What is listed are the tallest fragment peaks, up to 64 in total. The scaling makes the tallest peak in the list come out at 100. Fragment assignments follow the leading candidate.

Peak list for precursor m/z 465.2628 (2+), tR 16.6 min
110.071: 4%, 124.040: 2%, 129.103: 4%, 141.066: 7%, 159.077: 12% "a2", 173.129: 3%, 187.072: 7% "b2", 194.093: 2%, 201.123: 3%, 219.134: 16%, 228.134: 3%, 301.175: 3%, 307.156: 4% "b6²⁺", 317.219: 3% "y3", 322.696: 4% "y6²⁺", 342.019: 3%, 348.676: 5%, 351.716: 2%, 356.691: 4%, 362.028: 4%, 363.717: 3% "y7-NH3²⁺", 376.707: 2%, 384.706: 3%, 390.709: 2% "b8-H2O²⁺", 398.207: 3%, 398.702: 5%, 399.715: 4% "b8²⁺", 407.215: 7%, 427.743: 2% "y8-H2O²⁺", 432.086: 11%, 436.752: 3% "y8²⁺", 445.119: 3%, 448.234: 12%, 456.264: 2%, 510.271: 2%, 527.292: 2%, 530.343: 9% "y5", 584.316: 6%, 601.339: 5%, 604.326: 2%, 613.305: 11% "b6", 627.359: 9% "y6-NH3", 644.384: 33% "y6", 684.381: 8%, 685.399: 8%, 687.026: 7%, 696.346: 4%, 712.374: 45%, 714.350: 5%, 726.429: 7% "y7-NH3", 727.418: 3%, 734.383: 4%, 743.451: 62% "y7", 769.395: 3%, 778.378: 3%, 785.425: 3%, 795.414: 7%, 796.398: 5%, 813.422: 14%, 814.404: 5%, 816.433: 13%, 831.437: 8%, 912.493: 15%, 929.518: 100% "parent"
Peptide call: GEVNGRKGL
Match confidence: high, 99%
Monoisotopic mass: 928.5090 Da
Mass error: +2.2 ppm
Intensity explained: 49%
Bonds covered: 6 of 8
Source protein: Crk-like protein (CRKL, P46109)
Location: 277-285
Organism: Homo sapiens
Residues whose order the peaks leave open: G5-R6, K7-G8
Looks chimeric with: VPRSSGQTV, 2+, precursor 465.76. Ions: 219.134: y2 | 527.292: b5 | 584.316: b6 | 712.374: b7 | 734.383: y7 | 813.422: b8 | 831.437: y8

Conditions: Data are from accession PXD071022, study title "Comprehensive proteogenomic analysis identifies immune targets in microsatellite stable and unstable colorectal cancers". Taxonomy: Homo sapiens. Sample details: material: primary tumor tissue (large intestine); clinical group: colorectal adenocarcinoma; extract: HLA class I peptides (W6/32 immunoprecipitation). No enzymatic digestion preceded the measurement of these peptides. Data were collected on Orbitrap Ascend.